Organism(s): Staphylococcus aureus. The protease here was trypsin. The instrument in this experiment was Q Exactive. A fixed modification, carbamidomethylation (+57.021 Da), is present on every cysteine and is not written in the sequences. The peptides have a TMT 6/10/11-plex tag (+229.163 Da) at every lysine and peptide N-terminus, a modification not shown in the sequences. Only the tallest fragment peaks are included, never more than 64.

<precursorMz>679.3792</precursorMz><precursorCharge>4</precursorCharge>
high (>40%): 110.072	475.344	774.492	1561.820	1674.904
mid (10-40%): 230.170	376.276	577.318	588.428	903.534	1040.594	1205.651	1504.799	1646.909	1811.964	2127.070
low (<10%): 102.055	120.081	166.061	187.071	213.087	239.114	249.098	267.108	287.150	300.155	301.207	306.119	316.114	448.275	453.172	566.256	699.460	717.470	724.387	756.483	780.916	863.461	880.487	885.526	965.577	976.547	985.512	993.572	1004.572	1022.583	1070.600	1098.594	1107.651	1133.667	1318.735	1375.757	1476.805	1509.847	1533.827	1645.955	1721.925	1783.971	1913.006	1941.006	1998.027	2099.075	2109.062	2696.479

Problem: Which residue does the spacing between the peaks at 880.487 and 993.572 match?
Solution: Spacing 113.085 -> leucine or isoleucine (L/I), residue mass 113.084.

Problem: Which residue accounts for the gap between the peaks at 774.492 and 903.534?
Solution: Here the gap is 129.042, a match for glutamate (E) with its residue mass of 129.043.

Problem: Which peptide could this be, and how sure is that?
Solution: AFEFRLPDIGEGIHEGEIVK - firm

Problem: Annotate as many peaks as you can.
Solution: 102.055 (imm. E), 110.072 (imm. H), 120.081 (imm. F), 187.071 (int GE), 213.087 (int PD), 230.170 (cleaved tag), 239.114 (int HE-CO), 249.098 (int HE-H2O), 267.108 (int HE), 300.155 (int IGE), 301.207 (b1), 316.114 (int EGE), 376.276 (y1), 448.275 (b2), 453.172 (int HEGE), 475.344 (y2), 577.318 (b3), 588.428 (y3), 699.460 (y4-H2O), 717.470 (y4), 724.387 (b4), 756.483 (y5-H2O), 774.492 (y5), 863.461 (b5-NH3), 880.487 (b5), 885.526 (y6-H2O), 903.534 (y6), 965.577 (a6), 976.547 (b6-NH3), 993.572 (b6), 1022.583 (y7-H2O), 1040.594 (y7), 1205.651 (b8), 1318.735 (b9), 1375.757 (b10), 1476.805 (a11), 1504.799 (b11), 1509.847 (y12), 1533.827 (a12), 1561.820 (b12), 1646.909 (a13), 1674.904 (b13), 1721.925 (y14), 1783.971 (a14), 1811.964 (b14), 1913.006 (a15), 1941.006 (b15), 1998.027 (b16), 2099.075 (a17), 2109.062 (b17-H2O), 2127.070 (b17)

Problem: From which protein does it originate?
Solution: Dihydrolipoyllysine-residue acetyltransferase component of pyruvate dehydrogenase complex (pdhC, Q59821), residues 2 to 21; it is shared, with other genes numbering 1.